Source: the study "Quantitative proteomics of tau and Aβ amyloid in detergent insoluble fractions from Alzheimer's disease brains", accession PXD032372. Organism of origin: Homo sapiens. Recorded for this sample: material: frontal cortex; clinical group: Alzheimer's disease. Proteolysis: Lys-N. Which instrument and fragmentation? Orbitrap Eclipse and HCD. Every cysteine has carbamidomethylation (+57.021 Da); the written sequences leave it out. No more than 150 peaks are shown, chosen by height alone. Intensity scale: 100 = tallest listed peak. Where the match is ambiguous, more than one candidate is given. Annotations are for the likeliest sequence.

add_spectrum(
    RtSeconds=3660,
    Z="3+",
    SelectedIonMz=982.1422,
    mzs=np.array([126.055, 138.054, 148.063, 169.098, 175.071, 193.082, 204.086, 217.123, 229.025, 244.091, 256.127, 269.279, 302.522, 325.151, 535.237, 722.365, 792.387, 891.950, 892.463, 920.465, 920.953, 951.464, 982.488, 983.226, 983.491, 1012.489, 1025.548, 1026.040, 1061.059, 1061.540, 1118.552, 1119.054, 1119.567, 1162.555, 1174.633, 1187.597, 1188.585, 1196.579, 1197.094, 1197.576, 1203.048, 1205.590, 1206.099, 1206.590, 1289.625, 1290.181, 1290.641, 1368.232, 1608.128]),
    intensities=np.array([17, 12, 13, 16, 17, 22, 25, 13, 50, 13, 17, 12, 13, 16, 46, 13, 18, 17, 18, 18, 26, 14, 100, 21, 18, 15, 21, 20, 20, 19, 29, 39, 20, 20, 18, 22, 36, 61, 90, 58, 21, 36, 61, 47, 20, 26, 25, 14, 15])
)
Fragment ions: y2 = 193.082 | y6 = 535.237 | b16++ = 891.950 | b17++ = 920.465 | b19++ = 1025.548 | b20++ = 1061.059 | b21++ = 1118.552 | b23++ = 1205.590 | b25++ = 1289.625 | y2-H2O = 175.071 | b23-H2O++ = 1196.579 | int APS = 256.127 | b19++ isotope = 1026.040 | b21++ isotope = 1119.054 | b23++ isotope = 1206.099 | b23++ 2nd isotope = 1206.590
Top candidate: KRFPEAPSCSVSISHVGPIADSSPASSSS (90%)
Mods: only the fixed ones
Chemical formula: C124H198N36O45S
Calculated mass: 2943.4032 Da
Backbone bonds with an ion: 8 of 28
Protein match: PHD finger protein 24 (PHF24, Q9UPV7)
Organism: Homo sapiens
Neutral mass: 2943.405 Da
Residues the ladder does not order: K1-V16, P18-I19, P24-A25